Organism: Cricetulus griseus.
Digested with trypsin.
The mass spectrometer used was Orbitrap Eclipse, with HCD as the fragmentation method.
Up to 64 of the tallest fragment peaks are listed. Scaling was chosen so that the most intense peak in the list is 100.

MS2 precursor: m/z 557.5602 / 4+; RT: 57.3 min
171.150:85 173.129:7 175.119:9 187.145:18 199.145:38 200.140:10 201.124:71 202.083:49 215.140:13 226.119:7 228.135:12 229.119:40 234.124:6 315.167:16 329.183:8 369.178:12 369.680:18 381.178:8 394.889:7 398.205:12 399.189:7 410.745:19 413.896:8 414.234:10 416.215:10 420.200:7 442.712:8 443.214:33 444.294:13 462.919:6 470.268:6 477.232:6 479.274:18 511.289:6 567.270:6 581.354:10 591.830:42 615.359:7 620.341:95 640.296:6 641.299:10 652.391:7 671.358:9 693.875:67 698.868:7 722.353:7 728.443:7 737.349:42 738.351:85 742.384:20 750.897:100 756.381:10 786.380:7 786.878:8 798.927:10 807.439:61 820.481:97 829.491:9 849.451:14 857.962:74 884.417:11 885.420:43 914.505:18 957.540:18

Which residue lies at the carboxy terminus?
Arginine, i.e. R.

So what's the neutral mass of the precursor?
Computed: 2226.212 Da. Method: (m/z − 1.00728) × 4.

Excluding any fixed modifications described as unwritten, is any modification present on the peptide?
No, there is none to report.

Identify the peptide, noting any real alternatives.
VVSNLTLNFGPQHPAAHGVLR (confidence 0.99)

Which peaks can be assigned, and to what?
ion	m/z
a2+	171.150
y1+	175.119
internal-LT-CO	187.145
b2+	199.145
internal-NL-CO	200.140
internal-SN	202.083
internal-LT	215.140
internal-PQ	226.119
internal-NL	228.135
internal-SNL	315.167
internal-NLT	329.183
y11+++	394.889
y8++	410.745
y12+++	413.896
internal-VSNL	414.234
internal-SNLT	416.215
internal-GPQH	420.200
y4+	444.294
y13+++	462.919
y9++	479.274
y5+	581.354
y11++	591.830
y12++	620.341
y6+	652.391
y13++	693.875
y14-NH3++	742.384
y14++	750.897
y15-NH3++	798.927
y15++	807.439
y8+	820.481
y16-NH3++	849.451
y16++	857.962
y17++	914.505
y9+	957.540
Likely also present: DIFPYSENK (2+), giving b2+ 229.119, y4+ 477.232, y5+ 640.296, y6+ 737.349, y7+ 884.417